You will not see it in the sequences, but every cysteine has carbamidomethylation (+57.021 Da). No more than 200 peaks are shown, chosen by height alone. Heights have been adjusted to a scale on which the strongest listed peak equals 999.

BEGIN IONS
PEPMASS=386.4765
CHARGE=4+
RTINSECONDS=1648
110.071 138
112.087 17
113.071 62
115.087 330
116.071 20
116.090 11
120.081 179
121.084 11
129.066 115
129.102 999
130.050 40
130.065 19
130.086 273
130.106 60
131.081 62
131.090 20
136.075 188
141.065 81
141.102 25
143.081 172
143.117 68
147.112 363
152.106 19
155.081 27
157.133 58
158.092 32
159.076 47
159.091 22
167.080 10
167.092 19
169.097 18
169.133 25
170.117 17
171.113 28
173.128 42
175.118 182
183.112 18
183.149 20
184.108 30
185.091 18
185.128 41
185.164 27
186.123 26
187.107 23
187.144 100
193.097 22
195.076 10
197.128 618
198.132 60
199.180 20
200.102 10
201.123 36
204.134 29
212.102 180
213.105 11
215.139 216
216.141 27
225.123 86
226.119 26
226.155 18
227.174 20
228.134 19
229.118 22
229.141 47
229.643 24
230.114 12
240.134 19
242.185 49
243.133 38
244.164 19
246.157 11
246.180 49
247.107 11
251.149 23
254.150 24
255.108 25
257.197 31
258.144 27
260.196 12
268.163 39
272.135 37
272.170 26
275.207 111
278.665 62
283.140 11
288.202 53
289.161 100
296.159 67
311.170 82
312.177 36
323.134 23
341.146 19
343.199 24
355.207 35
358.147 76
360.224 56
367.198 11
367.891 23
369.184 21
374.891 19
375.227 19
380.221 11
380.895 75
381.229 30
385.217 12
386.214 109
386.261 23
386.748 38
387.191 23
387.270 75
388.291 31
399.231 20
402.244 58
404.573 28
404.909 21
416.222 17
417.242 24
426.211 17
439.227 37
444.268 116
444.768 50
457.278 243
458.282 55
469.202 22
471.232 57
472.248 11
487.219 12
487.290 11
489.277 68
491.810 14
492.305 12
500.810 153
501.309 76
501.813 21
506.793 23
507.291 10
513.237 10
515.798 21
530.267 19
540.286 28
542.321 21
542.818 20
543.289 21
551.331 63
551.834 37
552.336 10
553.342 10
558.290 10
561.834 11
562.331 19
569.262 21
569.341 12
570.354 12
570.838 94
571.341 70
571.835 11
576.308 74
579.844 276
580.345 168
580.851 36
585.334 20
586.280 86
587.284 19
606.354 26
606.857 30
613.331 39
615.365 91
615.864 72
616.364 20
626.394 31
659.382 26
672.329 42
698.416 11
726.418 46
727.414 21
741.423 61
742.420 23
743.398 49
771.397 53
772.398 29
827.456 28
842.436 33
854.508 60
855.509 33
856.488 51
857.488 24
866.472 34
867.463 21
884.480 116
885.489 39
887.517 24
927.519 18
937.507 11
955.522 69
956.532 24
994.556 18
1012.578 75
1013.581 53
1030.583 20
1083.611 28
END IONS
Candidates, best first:
- ELAAGTIDREVLKK 90%
Modifications: none
Formula: C67H119N19O22
Theoretical neutral mass: 1541.8777 Da
Precursor neutral mass: 1541.877 Da
Order not shown by the fragments: E1-L2, D8-V11
Fragment ions:
m/z 147.11: y1
m/z 275.21: y2
m/z 388.29: y3
m/z 444.27: y7^2+
m/z 500.81: y8^2+
m/z 551.33: y9^2+
m/z 367.89: y9^3+
m/z 579.84: y10^2+
m/z 615.37: y11^2+
m/z 243.13: b2
m/z 129.10: y1-18
m/z 130.09: y1-17
m/z 257.20: y2-18
m/z 570.84: y10-18^2+
m/z 606.35: y11-18^2+
m/z 698.42: y13-18^2+
m/z 225.12: b2-18
m/z 296.16: b3-18
m/z 367.20: b4-18
m/z 215.14: a2
m/z 200.10: internal AAG
m/z 212.10: internal AGT-18
m/z 230.11: internal AGT
m/z 343.20: internal AGTI
m/z 385.22: internal IDR
m/z 112.09: Imm-R-17
m/z 131.09: y1-17 iso1
m/z 213.11: internal AGT-18 iso1
m/z 216.14: a2 iso1
m/z 444.77: y7^2+ iso1
m/z 501.31: y8^2+ iso1
m/z 501.81: y8^2+ iso2
m/z 551.83: y9^2+ iso1
m/z 552.34: y9^2+ iso2
m/z 571.34: y10-18^2+ iso1
m/z 580.35: y10^2+ iso1
m/z 580.85: y10^2+ iso2
m/z 606.86: y11-18^2+ iso1
m/z 615.86: y11^2+ iso1
m/z 616.36: y11^2+ iso2

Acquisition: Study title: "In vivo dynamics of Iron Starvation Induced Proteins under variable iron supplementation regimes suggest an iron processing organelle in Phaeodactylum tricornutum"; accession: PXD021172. Sample origin: Phaeodactylum tricornutum. Sample conditions: material: cells. Protease used: trypsin. Spectra were acquired on Q Exactive Plus.